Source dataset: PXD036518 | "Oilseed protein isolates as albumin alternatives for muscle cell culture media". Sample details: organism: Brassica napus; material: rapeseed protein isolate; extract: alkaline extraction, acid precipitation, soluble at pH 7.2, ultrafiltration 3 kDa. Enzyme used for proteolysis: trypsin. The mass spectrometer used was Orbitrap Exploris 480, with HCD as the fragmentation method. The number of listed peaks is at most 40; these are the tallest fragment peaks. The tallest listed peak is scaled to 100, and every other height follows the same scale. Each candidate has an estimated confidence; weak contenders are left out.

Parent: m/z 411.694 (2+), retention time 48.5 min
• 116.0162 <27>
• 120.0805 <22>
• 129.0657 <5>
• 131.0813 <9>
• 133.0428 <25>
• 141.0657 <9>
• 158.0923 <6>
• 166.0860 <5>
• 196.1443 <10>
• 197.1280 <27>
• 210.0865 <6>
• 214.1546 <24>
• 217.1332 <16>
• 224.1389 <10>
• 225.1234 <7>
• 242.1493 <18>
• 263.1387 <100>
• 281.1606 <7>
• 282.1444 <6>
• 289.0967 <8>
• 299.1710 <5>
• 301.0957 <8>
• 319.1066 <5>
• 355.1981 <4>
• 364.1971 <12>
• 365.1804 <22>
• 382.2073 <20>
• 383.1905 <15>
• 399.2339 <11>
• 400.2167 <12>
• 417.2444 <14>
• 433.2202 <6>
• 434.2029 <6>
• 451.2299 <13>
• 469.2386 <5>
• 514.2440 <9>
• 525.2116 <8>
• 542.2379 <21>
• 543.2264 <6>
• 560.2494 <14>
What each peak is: y1 +F = 166.0860 | y2 +P = 263.1387 | b2 +QI = 242.1493 | b3 +G = 299.1710 | b4 +T = 400.2167 | b5 +C(cam) = 560.2494 | b2-H2O = 224.1389 | b2-NH3 = 225.1234 | b3-H2O = 281.1606 | b3-NH3 = 282.1444 | b4-H2O = 382.2073 | b4-NH3 = 383.1905 | b5-H2O = 542.2379 | b5-NH3 = 543.2264 | a2 = 214.1546 | GTC(cam)-H2O internal = 301.0957 | GTC(cam) internal = 319.1066 | imm F = 120.0805 | imm C(cam) = 133.0428
Peptide: QIGTC(cam)PF (confidence 98%)
Chemical formula: C36H55N9O11S
Calculated monoisotopic mass: 821.3742 Da
Backbone bonds with an ion: 5 of 6
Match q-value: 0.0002
Termini: one end was not made by the enzyme